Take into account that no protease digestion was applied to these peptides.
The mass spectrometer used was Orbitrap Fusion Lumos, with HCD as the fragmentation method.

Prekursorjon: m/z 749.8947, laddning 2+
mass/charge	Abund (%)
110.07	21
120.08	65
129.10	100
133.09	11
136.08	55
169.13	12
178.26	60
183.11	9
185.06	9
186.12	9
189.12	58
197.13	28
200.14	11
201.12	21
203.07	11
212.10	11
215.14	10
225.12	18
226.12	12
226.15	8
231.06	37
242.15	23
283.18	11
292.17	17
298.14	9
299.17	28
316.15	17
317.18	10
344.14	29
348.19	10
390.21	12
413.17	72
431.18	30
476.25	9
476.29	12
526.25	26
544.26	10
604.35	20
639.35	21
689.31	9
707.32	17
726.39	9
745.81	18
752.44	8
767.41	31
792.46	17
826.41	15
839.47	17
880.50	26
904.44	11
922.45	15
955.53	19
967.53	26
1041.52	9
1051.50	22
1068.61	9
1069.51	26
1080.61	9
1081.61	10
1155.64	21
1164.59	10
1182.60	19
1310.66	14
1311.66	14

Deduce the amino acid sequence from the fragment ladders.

Charge 2+ and m/z 749.8947 put the neutral mass of the precursor at 1497.775 Da.

Beginning at water plus a proton (19.018), read the y ions from the C-terminus:
y2 189.12: +170.10 = a gap, perhaps A + V, or G + L/I
y3 317.18: +128.06 = Q
y? 792.46: +475.28 = a gap, not read here
y? 955.53: +163.07 = Y
y? 1068.61: +113.08 = L/I
y? 1155.64: +87.03 = S
The whole peptide (MH+) lies 343.14 above the last y ion, matching a gap, not read here

We read the b series from the N-terminus, starting from a proton (1.007):
b2 231.06: +230.05 = a mass that would fit D + D
b3 344.14: +113.08 = L/I
b4 431.18: +87.04 = S
b5 544.26: +113.08 = L/I
b6 707.32: +163.06 = Y
b8 922.45: +215.13 = a gap, perhaps K + S
b9 1069.51: +147.06 = F
b10 1182.60: +113.09 = L/I
b11 1310.66: +128.06 = Q
Remainder from the last b ion to MH+ minus water: 170.11 = a gap, perhaps A + V, or G + L/I

These steps get as far as (230.05 Da)LSLY(215.13 Da)FLQ(170.10 Da), leaving the gaps open. Each L may be isoleucine.

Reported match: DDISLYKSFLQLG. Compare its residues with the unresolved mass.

230.05 Da is DD, whose residues add up to 230.054.
215.13 Da is KS, whose residues add up to 215.127.
170.10 Da is LG, whose residues add up to 170.106.
Whole peptide: calculated 1497.772 Da, measured 1497.775.

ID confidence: confident
Peaks accounted for: y2 (189.12); y3 (317.18); y7 (792.46); y8 (955.53); y9 (1068.61); y10 (1155.64); b2 (231.06); b3 (344.14); b4 (431.18); b5 (544.26); b6 (707.32); b8 (922.45); b9 (1069.51); b10 (1182.60); b11 (1310.66); y3-H2O (299.17); b4-H2O (413.17); b5-H2O (526.25); b6-H2O (689.31); b8-H2O (904.44); b9-H2O (1051.50); b10-H2O (1164.59); a2 (203.07); a3 (316.15); a9 (1041.52); IS-H2O internal (183.11); IS internal (201.12); LQ internal (242.15); YK internal (292.17); SFL internal (348.19); SFLQ internal (476.25); KSFL internal (476.29); F immonium (120.08); Y immonium (136.08); b11 isotope (1311.66)